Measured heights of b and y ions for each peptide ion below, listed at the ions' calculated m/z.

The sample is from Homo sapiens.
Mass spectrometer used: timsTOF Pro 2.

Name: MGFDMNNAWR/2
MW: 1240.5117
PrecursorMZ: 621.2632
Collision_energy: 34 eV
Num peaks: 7
432.235 81 y3
451.165 77 b4
660.321 100 y5
791.362 30 y6
906.389 72 y7
1053.457 90 y8
1110.479 62 y9

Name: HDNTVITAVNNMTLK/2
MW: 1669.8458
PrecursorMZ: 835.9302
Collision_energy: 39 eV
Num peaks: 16
361.245 41 y3
468.184 79 b4
567.252 100 b5
680.336 45 b6
720.371 44 y6
781.384 66 b7
819.439 29 y7
852.421 62 b8
890.476 40 y8
951.489 45 b9
991.524 45 y9
1065.532 41 b10
1104.608 75 y10
1179.575 60 b11
1203.677 77 y11
1533.794 59 y14

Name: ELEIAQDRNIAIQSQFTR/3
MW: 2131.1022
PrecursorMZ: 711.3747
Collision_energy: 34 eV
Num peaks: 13
243.134 30 b2
372.177 65 b3
423.235 38 y3
440.238 39 y7^2
551.294 17 y4
638.326 19 y5
766.384 21 y6
788.913 43 y13^2
824.432 55 y14^2
879.468 100 y7
880.974 30 y15^2
945.495 45 y16^2
950.505 40 y8

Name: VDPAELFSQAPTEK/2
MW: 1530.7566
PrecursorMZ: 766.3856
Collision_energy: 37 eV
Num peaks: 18
312.155 97 b3
377.203 72 y3
383.193 39 b4
474.256 82 y4
512.235 34 b5
545.293 74 y5
625.319 42 b6
673.352 33 y6
760.384 100 y7
772.388 18 b7
859.420 70 b8
907.452 10 y8
987.478 43 b9
1020.536 87 y9
1149.579 46 y10
1220.616 42 y11
1256.616 55 b12
1317.668 56 y12

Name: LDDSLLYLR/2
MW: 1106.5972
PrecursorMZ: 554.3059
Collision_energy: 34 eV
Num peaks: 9
229.118 19 b2
431.177 28 b4
451.266 56 y3
544.261 23 b5
564.350 71 y4
677.434 27 y5
764.466 100 y6
879.493 21 y7
994.520 10 y8

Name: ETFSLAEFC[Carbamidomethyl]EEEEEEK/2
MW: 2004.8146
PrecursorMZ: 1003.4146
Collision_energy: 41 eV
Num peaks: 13
405.198 95 y3
465.198 71 b4
534.241 79 y4
578.282 59 b5
649.319 33 b6
663.283 92 y5
778.362 100 b7
925.430 76 b8
1081.399 28 y8
1085.461 63 b9
1228.467 32 y9
1357.510 15 y10
1428.547 26 y11

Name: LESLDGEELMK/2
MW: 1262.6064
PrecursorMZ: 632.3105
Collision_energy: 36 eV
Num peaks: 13
243.134 63 b2
278.153 53 y2
330.166 67 b3
520.280 43 y4
558.277 64 b5
649.323 51 y5
706.344 50 y6
744.341 61 b7
821.371 61 y7
873.384 47 b8
934.455 60 y8
1021.487 100 y9
1150.530 29 y10